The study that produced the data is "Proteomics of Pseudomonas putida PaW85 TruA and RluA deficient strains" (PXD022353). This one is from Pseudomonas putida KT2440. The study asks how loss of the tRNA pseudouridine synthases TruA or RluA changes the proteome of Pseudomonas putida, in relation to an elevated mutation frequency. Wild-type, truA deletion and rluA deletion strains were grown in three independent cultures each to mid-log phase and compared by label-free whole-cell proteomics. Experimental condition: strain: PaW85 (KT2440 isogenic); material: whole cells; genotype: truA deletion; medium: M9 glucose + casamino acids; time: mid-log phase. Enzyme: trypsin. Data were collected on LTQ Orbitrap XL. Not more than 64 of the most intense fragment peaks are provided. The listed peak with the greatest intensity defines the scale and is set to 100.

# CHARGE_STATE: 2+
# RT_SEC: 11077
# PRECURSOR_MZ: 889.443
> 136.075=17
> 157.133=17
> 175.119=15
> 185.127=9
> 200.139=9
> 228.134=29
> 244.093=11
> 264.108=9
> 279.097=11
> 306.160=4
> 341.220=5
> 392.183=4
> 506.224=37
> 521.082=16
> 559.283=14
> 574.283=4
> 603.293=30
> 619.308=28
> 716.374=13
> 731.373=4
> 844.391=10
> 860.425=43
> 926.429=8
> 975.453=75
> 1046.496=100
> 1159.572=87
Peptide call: YDINILAN(+0.98)GSPAIEMR
Posterior probability: 0.99
Modified residues: deamidation on N8; Molecular formula: C77H124N20O26S; Explained intensity: 84%; Bond coverage: 11 of 15; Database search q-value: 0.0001; Observed mass: 1776.871 Da; Order not shown by the fragments: Y1-D2, G9-S10, A12-E14
Fragment ions: 1046.50 [y10] | 1159.57 [b11] | 975.45 [y9] | 860.43 [y8] | 506.22 [b4] | 228.13 [IN internal] | 619.31 [b5] | 157.13 [LA-CO internal] | 136.08 [imm(Y)] | 175.12 [y1] | 716.37 [y6] | 244.09 [AN(+0.98)G internal] | 279.10 [b2] | 185.13 [LA internal] | 200.14 [IN-CO internal] | 341.22 [INI internal] | 392.18 [b3] | 306.16 [y2]